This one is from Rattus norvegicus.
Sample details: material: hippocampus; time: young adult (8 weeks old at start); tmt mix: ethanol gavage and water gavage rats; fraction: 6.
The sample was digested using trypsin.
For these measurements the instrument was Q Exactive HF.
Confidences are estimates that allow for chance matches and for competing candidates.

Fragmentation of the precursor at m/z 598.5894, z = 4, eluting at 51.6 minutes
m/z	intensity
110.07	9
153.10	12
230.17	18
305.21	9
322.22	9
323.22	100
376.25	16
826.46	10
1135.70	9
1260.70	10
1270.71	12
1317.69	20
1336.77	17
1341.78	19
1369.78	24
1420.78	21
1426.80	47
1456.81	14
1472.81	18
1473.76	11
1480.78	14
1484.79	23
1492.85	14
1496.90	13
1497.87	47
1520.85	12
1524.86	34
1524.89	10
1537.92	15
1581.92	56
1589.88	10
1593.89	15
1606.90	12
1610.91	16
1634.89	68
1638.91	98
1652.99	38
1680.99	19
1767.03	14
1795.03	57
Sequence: [TMTpro]-K[TMTpro]PSVDNSASAPDYK[TMTpro]
Certainty: 60%
Not ruled out: something else, 40%
Ion assignments: 305.21 [whole tag]; 826.46 [y4]; 1135.70 [b5]; 1336.77 [b7]